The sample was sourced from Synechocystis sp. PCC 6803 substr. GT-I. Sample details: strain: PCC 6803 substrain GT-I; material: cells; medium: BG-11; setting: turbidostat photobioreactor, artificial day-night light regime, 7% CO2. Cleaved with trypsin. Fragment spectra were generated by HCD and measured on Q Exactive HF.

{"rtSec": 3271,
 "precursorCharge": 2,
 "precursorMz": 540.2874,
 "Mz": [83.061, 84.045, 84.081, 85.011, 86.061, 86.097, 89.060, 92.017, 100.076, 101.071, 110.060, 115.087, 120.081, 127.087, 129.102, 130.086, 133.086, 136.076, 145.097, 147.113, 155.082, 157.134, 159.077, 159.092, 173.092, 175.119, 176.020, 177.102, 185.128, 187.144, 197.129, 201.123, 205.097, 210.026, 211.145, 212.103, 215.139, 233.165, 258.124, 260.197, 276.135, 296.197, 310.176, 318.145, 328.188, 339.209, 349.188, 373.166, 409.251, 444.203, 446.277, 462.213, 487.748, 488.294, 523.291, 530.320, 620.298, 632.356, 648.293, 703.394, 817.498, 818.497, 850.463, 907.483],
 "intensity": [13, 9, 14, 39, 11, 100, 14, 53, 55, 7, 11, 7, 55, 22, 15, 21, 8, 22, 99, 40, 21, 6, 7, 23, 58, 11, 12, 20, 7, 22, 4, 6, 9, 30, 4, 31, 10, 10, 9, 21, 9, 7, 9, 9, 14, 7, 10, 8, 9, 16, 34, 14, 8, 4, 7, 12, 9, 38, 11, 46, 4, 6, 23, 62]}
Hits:
#1 ATGFAWWIK | 0.99
PTMs: none
Intensity explained: 60%
Cleavages seen: 7 of 8
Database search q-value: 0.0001
Neutral mass: 1078.560 Da
Stretches of unproven order: A1-T2
What each peak is:
147.11 → y1
260.20 → y2
446.28 → y3
632.36 → y4
703.39 → y5
850.46 → y6
907.48 → y7
173.09 → b2
129.10 → y1-H2O
130.09 → y1-NH3
155.08 → b2-H2O
212.10 → b3-H2O
145.10 → a2
159.08 → internal TG
177.10 → internal GF-CO
205.10 → internal GF
258.12 → internal AW
276.14 → internal GFA
373.17 → internal WW
444.20 → internal AWW
462.21 → internal GFAW
84.08 → Imm-K-NH3
86.10 → Imm-L/I
120.08 → Imm-F
159.09 → Imm-W